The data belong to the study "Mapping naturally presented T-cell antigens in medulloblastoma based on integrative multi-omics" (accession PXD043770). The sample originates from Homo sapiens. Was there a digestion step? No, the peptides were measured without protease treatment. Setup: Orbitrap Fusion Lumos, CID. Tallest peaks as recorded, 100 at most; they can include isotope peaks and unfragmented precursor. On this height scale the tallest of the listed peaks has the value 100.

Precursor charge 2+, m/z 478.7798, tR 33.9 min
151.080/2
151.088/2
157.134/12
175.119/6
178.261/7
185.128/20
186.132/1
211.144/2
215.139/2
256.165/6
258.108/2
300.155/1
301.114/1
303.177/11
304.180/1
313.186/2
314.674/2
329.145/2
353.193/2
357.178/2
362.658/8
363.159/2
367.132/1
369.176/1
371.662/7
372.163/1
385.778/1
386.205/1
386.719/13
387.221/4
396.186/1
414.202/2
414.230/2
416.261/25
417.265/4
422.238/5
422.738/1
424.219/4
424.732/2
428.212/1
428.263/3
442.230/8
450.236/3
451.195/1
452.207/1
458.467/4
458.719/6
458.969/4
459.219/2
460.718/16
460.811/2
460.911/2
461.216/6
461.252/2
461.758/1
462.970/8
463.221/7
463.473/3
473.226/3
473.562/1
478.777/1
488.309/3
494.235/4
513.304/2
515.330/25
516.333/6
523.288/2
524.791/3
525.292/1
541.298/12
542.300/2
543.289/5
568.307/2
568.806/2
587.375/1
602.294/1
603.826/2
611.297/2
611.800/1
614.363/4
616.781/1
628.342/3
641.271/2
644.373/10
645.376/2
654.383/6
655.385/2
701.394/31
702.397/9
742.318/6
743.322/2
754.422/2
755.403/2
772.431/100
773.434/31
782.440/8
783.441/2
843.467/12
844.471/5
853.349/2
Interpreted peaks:
mz,ion
157.134,a2
175.119,y1
185.128,b2
186.132,b2 M+1
256.165,b3
258.108,int AGE
303.177,y2
304.180,y2 M+1
313.186,b4
329.145,int AAGE
357.178,int AGEV
386.719,y7²⁺
387.221,y7²⁺ M+1
416.261,y3
417.265,y3 M+1
422.238,y8²⁺
422.738,y8²⁺ M+1
424.219,b5-H2O
442.230,b5
478.777,prec²⁺
513.304,a6
515.330,y4
516.333,y4 M+1
523.288,b6-H2O
541.298,b6
542.300,b6 M+1
644.373,y5
645.376,y5 M+1
654.383,b7
655.385,b7 M+1
701.394,y6
702.397,y6 M+1
754.422,y7-H2O
755.403,y7-NH3
772.431,y7
773.434,y7 M+1
782.440,b8
783.441,b8 M+1
843.467,y8
844.471,y8 M+1
Proposed peptides:
1) IAAGEVIQR (prob. 0.99)
Mods: none
Monoisotopic mass: 955.5451 Da
Explained intensity: 70%
Bond coverage: 8 of 8
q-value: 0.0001
Protein: DNA mismatch repair protein Mlh1 (MLH1, P40692)
Organism: Homo sapiens
Precursor neutral mass: 955.545 Da